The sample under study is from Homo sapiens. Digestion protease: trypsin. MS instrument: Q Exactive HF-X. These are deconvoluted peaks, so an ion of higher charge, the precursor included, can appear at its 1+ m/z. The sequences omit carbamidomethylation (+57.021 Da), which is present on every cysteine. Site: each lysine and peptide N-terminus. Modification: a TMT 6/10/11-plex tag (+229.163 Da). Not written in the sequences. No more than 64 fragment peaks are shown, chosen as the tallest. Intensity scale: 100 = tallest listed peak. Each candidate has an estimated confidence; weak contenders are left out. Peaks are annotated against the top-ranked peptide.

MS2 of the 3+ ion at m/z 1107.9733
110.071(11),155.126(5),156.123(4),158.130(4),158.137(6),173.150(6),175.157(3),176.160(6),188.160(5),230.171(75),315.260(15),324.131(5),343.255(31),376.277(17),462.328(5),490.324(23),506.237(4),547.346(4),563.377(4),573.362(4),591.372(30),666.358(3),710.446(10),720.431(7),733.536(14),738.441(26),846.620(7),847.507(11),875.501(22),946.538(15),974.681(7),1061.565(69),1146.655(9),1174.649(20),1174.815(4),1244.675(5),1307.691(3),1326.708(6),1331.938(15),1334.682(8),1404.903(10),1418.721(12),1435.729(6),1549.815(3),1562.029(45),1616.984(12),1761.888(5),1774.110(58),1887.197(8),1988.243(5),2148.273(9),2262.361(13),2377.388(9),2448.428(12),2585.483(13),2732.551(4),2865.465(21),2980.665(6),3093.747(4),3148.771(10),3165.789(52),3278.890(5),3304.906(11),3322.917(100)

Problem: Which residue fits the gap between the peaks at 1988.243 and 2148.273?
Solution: The difference is 160.030, which corresponds to cysteine (C) with carbamidomethylation, residue mass 160.031.

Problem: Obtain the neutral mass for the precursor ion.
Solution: Mass (neutral) 3320.898 Da, computed as (m/z − 1.00728) × 3.

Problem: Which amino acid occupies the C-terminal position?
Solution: Lysine, written K.

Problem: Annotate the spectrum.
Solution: y1 +K 376.277 | y2 +K 733.536 | y3 +I 846.620 | y4 +Q 974.681 | y5 +K 1331.938 | y7 +TE 1562.029 | y9 +PD 1774.110 | y10 +L 1887.197 | y11 +T 1988.243 | y12 +C 2148.273 | b1 +L 343.255 | b2 +F 490.324 | b3 +T 591.372 | b4 +F 738.441 | b5 +H 875.501 | b6 +A 946.538 | b7 +D 1061.565 | b8 +I 1174.649 | b9 +C 1334.682 | b10 +T 1435.729 | b3-18 573.362 | b4-18 720.431 | a1 315.260 | a2 462.328 | a3 563.377 | a4 710.446 | a5 847.507 | a8 1146.655 | HAD internal 324.131 | imm(H) 110.071 | tag ion 230.171

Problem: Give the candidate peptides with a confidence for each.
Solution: LFTFHADICTLPDTEKQIKK (confidence 0.99)

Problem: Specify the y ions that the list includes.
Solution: y1, y2, y3, y4, y5, y7, y9, y10, y11 and y12.